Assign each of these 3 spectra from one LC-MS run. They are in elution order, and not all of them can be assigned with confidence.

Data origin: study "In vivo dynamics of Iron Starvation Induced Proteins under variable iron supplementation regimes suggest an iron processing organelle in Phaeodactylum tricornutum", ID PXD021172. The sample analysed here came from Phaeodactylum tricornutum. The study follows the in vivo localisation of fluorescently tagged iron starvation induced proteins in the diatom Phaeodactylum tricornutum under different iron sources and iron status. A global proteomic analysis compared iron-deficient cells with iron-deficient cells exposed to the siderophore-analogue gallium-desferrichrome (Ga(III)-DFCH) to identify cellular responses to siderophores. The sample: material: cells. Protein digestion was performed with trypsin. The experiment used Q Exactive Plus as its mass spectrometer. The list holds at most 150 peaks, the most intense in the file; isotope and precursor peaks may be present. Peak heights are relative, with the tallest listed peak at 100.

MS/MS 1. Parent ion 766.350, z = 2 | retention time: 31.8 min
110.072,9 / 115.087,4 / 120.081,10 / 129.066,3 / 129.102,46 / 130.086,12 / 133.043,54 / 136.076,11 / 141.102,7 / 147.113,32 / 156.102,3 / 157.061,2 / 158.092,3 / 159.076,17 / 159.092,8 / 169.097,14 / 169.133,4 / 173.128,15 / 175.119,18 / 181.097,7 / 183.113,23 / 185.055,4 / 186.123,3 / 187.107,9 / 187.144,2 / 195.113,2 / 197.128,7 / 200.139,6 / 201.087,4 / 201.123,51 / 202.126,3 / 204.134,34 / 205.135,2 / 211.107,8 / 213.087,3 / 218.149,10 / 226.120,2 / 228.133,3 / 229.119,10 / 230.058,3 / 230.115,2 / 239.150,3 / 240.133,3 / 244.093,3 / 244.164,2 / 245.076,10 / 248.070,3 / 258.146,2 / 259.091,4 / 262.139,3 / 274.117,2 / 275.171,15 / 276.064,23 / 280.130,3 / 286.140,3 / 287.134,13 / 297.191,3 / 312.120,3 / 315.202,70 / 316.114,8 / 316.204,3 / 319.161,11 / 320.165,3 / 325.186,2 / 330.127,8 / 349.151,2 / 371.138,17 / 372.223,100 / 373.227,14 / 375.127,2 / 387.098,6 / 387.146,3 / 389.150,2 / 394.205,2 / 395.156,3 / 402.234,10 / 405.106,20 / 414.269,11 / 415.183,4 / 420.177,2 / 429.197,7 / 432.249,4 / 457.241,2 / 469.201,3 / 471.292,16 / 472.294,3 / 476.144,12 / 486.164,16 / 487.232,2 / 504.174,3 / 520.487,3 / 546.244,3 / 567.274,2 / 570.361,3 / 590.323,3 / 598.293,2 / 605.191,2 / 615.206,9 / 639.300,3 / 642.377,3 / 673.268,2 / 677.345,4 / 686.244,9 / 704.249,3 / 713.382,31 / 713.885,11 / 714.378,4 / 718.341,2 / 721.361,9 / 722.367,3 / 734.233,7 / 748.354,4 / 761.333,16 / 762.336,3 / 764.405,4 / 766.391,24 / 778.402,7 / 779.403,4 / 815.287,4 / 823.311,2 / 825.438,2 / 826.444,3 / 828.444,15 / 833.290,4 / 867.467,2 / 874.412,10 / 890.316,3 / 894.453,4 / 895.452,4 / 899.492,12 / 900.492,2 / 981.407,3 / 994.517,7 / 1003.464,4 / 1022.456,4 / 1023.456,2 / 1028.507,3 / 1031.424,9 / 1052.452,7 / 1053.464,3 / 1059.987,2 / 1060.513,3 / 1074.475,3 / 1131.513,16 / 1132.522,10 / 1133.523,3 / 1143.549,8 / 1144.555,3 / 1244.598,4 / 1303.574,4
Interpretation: EVC(+57.02)DEAEE(+57.02)VVPAK 50%; EVC(+57.02)DEAE(+57.02)EVVPAK 20%
These differ only in where the modification sits.
Annotation under the best match: 129.102 -> y1-H2O, 130.086 -> y1-NH3, 133.043 -> imm(C(cam)), 147.113 -> y1, 200.139 -> y2-H2O, 201.123 -> a2, 202.126 -> a2 13C, 211.107 -> b2-H2O, 218.149 -> y2, 229.119 -> b2, 297.191 -> y3-H2O, 312.120 -> internal EAE-H2O, 315.202 -> y3, 316.114 -> internal DEA, 316.204 -> y3 13C, 330.127 -> internal EAE, 371.138 -> b3-H2O, 387.098 -> internal C(+57.02)DE-H2O, 389.150 -> b3, 405.106 -> internal C(+57.02)DE, 414.269 -> y4, 415.183 -> internal EE(+57.02)V, 476.144 -> internal C(+57.02)DEA, 486.164 -> b4-H2O, 504.174 -> b4, 615.206 -> b5-H2O, 686.244 -> b6-H2O, 704.249 -> b6, 815.287 -> b7-H2O, 828.444 -> y7, 833.290 -> b7, 899.492 -> y8, 900.492 -> y8 13C, 1143.549 -> y10, 1144.555 -> y10 13C, 1303.574 -> y11

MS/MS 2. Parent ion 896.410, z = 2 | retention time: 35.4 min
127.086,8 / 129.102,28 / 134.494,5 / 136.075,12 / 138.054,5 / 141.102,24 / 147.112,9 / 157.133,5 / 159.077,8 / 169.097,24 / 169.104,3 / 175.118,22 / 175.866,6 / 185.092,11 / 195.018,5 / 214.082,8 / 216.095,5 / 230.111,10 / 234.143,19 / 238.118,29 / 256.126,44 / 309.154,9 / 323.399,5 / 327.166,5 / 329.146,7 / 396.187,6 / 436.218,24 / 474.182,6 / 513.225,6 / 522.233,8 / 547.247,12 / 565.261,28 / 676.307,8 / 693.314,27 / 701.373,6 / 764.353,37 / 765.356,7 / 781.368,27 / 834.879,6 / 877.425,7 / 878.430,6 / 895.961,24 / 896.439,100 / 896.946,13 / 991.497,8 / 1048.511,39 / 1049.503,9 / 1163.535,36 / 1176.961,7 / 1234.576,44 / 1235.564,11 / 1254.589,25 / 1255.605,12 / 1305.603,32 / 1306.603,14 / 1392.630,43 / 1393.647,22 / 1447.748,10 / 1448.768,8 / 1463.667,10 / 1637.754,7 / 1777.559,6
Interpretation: GSSPASAADGNLAQEW(+15.99)SK 90%
Modified residues: oxidation on W16; Order not shown by the fragments: G1-P4
Annotation: 129.102 -> y1-H2O, 141.102 -> internal PA-CO, 147.112 -> y1, 159.077 -> internal AS, 169.097 -> internal PA, 185.092 -> internal SP, 214.082 -> b3-H2O, 230.111 -> internal ASA, 234.143 -> y2, 238.118 -> internal SPA-H2O, 256.126 -> internal SPA, 327.166 -> internal PASA, 329.146 -> b4, 436.218 -> y3, 513.225 -> internal PASAAD, 547.247 -> y4-H2O, 565.261 -> y4, 676.307 -> y5-NH3, 693.314 -> y5, 764.353 -> y6, 765.356 -> y6 13C, 877.425 -> y7, 878.430 -> y7 13C, 991.497 -> y8, 1048.511 -> y9, 1163.535 -> y10, 1234.576 -> y11, 1305.603 -> y12, 1306.603 -> y12 13C, 1392.630 -> y13, 1463.667 -> y14

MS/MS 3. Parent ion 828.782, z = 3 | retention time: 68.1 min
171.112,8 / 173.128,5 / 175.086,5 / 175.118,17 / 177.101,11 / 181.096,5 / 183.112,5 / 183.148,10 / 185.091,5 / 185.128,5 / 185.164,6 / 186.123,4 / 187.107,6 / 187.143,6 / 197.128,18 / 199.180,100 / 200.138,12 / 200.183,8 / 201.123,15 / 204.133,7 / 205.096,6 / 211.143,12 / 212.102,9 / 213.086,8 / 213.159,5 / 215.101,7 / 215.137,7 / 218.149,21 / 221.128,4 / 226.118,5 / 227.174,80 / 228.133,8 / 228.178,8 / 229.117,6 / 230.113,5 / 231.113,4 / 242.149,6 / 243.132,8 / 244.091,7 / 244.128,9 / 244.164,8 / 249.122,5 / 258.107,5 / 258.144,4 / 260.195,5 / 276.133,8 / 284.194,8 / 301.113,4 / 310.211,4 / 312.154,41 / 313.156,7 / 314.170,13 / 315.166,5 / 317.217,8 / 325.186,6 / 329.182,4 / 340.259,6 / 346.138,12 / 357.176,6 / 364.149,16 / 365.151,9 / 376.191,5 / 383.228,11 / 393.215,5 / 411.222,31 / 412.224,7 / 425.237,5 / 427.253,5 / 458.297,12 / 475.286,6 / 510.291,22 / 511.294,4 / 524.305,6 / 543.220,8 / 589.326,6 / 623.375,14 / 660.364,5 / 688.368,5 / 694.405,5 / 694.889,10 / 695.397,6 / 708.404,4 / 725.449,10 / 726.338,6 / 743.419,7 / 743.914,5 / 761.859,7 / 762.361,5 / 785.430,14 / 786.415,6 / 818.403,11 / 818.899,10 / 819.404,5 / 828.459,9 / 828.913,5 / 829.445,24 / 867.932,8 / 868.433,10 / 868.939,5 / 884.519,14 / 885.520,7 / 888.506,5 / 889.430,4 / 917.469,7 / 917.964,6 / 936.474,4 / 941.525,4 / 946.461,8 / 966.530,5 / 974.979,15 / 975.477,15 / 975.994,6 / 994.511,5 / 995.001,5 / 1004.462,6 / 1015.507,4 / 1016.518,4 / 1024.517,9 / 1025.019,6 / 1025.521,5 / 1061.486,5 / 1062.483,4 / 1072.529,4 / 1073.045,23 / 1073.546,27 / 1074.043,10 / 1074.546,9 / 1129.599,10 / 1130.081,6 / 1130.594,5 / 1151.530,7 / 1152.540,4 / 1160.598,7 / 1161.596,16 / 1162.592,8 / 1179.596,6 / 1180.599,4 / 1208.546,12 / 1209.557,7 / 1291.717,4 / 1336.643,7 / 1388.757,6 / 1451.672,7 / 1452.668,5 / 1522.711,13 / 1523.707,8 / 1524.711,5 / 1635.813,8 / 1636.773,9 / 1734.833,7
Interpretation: no peptide assigned